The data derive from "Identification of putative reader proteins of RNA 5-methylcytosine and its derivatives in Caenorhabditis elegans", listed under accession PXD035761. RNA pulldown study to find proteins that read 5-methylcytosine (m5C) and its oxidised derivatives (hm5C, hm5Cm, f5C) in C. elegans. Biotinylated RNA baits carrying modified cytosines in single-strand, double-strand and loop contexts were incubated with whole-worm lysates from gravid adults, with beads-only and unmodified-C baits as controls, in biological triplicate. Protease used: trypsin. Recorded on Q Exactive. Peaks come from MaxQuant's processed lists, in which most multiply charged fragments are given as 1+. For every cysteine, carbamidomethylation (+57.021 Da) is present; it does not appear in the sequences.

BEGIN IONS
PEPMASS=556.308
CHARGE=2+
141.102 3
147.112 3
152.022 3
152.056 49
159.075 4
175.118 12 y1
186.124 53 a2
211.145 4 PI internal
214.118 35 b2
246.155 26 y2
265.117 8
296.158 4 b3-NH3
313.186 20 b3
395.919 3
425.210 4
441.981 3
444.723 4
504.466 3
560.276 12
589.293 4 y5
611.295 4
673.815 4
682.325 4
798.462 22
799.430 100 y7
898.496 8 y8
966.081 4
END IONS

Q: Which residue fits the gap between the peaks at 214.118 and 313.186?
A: Gap 99.068: valine (V), residue mass 99.068.

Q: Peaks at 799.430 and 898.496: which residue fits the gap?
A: They sit 99.066 apart, and that matches valine (V) (residue mass 99.068).

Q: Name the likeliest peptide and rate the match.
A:
  NVVPIVEDAR - very strong, 99%

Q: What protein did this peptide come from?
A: rRNA 2'-O-methyltransferase fibrillarin (fib-1, Q22053), residues 240 to 249.

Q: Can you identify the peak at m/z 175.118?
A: The peak at m/z 175.118 is the ion y1, which here means the last residue (R), charge 1+.

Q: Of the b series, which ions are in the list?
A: b2 and b3.

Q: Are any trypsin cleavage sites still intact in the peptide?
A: None were missed.